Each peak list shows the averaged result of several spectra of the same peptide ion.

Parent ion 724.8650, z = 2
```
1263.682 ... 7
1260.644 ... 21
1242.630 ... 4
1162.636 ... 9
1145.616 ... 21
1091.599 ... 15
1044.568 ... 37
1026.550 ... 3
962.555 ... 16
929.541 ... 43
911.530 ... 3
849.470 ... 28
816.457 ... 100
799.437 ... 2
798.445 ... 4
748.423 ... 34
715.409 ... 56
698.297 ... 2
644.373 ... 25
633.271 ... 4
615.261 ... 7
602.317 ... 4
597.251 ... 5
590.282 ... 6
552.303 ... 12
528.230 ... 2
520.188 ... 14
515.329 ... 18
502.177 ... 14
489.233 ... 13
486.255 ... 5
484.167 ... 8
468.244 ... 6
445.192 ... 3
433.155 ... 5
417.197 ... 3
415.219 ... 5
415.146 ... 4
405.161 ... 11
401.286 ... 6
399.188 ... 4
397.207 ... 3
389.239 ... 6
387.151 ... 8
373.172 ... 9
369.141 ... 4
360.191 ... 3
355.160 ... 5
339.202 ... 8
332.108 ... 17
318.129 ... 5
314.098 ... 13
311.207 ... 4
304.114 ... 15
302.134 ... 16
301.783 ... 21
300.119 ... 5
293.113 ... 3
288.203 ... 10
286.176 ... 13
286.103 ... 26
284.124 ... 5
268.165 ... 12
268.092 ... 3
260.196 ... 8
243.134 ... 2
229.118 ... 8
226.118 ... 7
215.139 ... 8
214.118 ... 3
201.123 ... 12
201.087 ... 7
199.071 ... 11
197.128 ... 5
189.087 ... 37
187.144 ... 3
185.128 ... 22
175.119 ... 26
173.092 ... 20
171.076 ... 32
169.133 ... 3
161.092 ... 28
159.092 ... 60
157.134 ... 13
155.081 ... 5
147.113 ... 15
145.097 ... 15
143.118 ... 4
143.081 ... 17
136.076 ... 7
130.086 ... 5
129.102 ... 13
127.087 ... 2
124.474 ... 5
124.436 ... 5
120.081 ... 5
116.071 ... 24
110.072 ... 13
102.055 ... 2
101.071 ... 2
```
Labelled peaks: y1 = 175.119, y2 = 288.203, y3 = 401.286, y4 = 515.329, y5 = 644.373, y6 = 715.409, y7 = 816.457, y8 = 929.541, y9 = 1044.568, y10 = 1145.616, y11 = 1260.644, b2 = 189.087, b3 = 304.114, b4 = 405.161, b5 = 520.188, b6 = 633.271, y7-H2O = 798.445, y7-NH3 = 799.437, y8-H2O = 911.530, y9-H2O = 1026.550, y11-H2O = 1242.630, b2-H2O = 171.076, b3-H2O = 286.103, b4-H2O = 387.151, b5-H2O = 502.177, b6-H2O = 615.261, a2 = 161.092, internal-TA-CO = 145.097, internal-TA-H2O = 155.081, internal-TA = 173.092, internal-LT-CO = 187.144, internal-LT-H2O = 197.128, internal-AE = 201.087, internal-DL-CO = 201.123, internal-LT = 215.139, internal-DL = 229.118, internal-LTA-H2O = 268.165, internal-TAE-H2O = 284.124, internal-LTA = 286.176, internal-TDT-H2O = 300.119, internal-TAE = 302.134, internal-DTD-H2O = 314.098, internal-TDT = 318.129, internal-DTD = 332.108, internal-LTAE = 415.219, internal-TDTD = 433.155, internal-DTDL = 445.192, immonium E = 102.055
Likeliest peptide: STDTDLTAENLLR
Probability correct: 99%
Alternatives: none in contention
PTMs: none
Chemical formula: C59H101N17O25
Calculated mass: 1447.7155 Da
Bond coverage: 11 of 12

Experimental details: The sample comes from Escherichia coli. Method used for fragmentation: HCD.